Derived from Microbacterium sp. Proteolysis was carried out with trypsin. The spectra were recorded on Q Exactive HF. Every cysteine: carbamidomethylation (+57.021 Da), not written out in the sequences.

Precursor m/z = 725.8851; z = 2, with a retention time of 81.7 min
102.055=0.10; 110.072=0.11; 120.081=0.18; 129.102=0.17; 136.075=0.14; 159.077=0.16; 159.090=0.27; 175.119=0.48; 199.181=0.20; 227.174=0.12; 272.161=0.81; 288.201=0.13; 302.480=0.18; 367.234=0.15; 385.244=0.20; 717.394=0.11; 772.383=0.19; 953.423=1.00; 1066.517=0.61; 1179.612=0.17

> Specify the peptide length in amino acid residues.
The peptide has 13 residues.

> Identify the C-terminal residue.
The residue is arginine (R).

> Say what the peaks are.
175.12	y1
1066.52	y9
159.08	b2
272.16	b3
385.24	b4
367.23	b4-H2O
199.18	IL-CO internal
227.17	IL internal
136.08	imm(Y)

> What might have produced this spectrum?
  SAILLGCYGLMPR - fairly high

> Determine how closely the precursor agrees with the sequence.
Computed m/z 725.8809, giving +5.8 ppm error.

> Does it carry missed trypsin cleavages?
There are none.